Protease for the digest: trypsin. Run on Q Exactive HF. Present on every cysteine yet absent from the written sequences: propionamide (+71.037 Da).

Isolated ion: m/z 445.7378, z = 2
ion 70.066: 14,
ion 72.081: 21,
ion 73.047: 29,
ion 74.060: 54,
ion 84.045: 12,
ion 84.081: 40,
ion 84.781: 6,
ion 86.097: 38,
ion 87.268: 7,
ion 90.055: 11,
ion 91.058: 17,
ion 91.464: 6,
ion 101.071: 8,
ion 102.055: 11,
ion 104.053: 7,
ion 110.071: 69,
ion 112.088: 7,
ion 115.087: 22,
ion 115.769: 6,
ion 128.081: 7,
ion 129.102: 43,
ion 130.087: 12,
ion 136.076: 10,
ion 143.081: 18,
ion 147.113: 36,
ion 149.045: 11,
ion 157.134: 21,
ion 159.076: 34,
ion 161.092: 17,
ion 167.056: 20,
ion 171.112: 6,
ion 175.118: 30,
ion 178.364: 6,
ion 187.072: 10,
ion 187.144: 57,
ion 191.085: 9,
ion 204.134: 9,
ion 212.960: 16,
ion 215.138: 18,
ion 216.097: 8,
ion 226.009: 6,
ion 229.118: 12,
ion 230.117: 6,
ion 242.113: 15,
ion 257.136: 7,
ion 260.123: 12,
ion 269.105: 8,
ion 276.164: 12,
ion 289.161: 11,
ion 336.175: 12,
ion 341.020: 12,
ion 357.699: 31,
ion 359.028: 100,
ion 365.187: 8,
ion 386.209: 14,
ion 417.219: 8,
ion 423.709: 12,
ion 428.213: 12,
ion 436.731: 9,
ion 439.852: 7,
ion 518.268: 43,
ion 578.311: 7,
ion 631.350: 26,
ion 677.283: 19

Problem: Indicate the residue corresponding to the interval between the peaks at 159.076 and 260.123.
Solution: The peaks are 101.047 apart, matching threonine (T) with residue mass 101.048.

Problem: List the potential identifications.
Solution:
1) TGTLTQNR, probability 99%

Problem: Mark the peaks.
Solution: [(74.060, "a1"), (84.045, "immonium Q-NH3"), (86.097, "immonium L/I"), (101.071, "immonium Q"), (112.088, "immonium R-NH3"), (159.076, "b2"), (175.118, "y1"), (242.113, "b3-H2O"), (260.123, "b3"), (289.161, "y2"), (357.699, "y6-H2O++"), (386.209, "y7-H2O++"), (417.219, "y3"), (436.731, "parent-H2O++"), (518.268, "y4"), (631.350, "y5")]

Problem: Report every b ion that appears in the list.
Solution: b2 and b3.

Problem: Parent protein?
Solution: Sodium/potassium-transporting ATPase subunit alpha-1 (ATP1A1, Q08DA1), residues 376 to 383 (shared; other genes: 5).